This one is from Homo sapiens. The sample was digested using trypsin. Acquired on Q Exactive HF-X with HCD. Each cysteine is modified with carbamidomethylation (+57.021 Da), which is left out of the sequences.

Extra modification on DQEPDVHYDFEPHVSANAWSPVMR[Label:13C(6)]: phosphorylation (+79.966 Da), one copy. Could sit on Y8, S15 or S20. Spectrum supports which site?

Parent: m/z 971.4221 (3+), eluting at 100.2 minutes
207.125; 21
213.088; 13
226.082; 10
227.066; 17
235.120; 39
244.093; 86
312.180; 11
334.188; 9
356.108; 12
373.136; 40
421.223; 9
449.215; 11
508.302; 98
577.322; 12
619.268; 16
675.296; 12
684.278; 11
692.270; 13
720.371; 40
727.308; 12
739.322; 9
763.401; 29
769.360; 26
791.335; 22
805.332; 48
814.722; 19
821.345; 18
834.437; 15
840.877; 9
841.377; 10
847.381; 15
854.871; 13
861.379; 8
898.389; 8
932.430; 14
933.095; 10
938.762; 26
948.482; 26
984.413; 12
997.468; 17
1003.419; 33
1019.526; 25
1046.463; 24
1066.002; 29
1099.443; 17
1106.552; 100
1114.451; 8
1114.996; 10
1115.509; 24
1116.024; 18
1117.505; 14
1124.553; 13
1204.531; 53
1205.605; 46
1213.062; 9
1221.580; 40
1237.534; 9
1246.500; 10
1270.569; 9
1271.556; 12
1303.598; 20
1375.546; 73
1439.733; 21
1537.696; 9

The signal assigned to y5 at 675.296, y7 at 932.430 and y9 at 1117.505 is compatible with S20 and not with S15. The site that agrees with b13^2+ at 805.332, y10 at 1204.531 and b11 at 1375.546 is S20 and not Y8. The modification sits at S20, so the peptide is DQEPDVHYDFEPHVSANAWS[Phospho]PVMR[Label:13C(6)].

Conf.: very high
Marked peaks: 1106.552 = y10-H3PO4; 508.302 = y4; 244.093 = b2; 1375.546 = b11; 1204.531 = y10; 805.332 = b13^2+; 1205.605 = y11-H3PO4; 1221.580 = y21-H3PO4^2+; 373.136 = b3; 720.371 = y13-H3PO4^2+; 235.120 = internal PH; 1066.002 = y18-H3PO4^2+; 763.401 = y6-H3PO4; 948.482 = y8-H3PO4; 938.762 = precursor-H3PO4^3+; 769.360 = y13^2+; 1019.526 = y9-H3PO4; 1046.463 = y8; 1439.733 = y13-H3PO4; 207.125 = internal PH-CO; 1303.598 = y11; 821.345 = b7; 997.468 = y17-H3PO4^2+; 227.066 = b2-NH3; 1099.443 = b9; 834.437 = y7-H3PO4; 847.381 = y21^3+; 932.430 = y7; 1117.505 = y9; 854.871 = b14^2+; 213.088 = internal PD; 727.308 = internal PDVHYD; 984.413 = b8; 577.322 = y5-H3PO4; 356.108 = b3-NH3; 675.296 = y5; 449.215 = internal PDVH; 684.278 = b6; 312.180 = y2; 1114.996 = y18^2+; 226.082 = b2-H2O; 1246.500 = b10; 421.223 = internal PHVS; 1270.569 = y21^2+; 334.188 = internal PHV; 1537.696 = y13; 861.379 = y6; 898.389 = b15^2+